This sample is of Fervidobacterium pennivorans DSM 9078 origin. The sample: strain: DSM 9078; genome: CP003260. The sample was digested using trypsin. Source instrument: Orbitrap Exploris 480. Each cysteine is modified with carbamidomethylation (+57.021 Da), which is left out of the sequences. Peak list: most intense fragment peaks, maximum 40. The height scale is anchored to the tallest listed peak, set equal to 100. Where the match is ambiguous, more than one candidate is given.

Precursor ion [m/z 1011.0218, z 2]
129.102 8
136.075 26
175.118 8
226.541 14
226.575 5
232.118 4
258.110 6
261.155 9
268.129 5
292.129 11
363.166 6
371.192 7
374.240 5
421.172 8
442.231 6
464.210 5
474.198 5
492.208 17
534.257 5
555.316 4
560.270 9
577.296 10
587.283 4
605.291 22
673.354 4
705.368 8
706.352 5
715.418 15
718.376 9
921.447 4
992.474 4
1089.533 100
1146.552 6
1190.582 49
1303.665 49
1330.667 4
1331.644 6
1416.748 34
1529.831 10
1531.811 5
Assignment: AYGAEIILTPASEGMTGAIR
Conf.: very strong, 99%
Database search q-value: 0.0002
Protein match: Cysteine synthase (Ferpe_0707, H9UBD7)
Residues: 107-126
Fragment ions: 136.075 (Imm-Y), 175.118 (y(1)), 258.110 (internal GAE), 292.129 (b(3)), 363.166 (b(4)), 371.192 (internal GAEI), 421.172 (internal YGAE), 464.210 (a(5)), 474.198 (b(5)-H2O), 492.208 (b(5)), 577.296 (a(6)), 587.283 (b(6)-H2O), 605.291 (b(6)), 705.368 (y(7)), 718.376 (b(7)), 921.447 (y(9)), 992.474 (y(10)), 1089.533 (y(11)), 1190.582 (y(12)), 1303.665 (y(13)), 1416.748 (y(14)), 1529.831 (y(15))